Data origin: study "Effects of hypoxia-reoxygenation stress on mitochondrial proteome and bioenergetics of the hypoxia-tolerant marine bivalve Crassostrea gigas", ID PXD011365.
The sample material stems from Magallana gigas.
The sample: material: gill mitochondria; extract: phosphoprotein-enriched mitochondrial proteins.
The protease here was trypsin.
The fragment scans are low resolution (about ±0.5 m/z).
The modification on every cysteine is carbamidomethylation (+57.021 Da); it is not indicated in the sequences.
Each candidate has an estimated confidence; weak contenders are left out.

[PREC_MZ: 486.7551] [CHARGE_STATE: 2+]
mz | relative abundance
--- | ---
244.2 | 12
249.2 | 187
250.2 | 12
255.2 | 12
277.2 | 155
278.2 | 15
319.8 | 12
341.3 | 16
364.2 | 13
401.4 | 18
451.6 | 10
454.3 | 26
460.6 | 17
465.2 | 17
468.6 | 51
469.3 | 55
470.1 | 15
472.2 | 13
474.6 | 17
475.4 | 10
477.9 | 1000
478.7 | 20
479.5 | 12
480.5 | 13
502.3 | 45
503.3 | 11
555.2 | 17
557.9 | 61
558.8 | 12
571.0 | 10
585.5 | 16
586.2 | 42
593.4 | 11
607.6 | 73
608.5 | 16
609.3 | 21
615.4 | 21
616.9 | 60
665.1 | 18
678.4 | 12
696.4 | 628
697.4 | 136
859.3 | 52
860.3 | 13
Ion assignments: a2 = 249.2; b2 = 277.2; precursor-H2O^2 = 477.9; y5 = 609.3; y6 = 696.4; y6 iso1 = 697.4; y7 = 859.3; y7 iso1 = 860.3
Peptide call: IYSTDVFK
Match probability: 95%
Monoisotopic mass: 971.4964 Da
Precursor mass error: -0.8 ppm
Explained intensity: 73%
Observed mass: 971.496 Da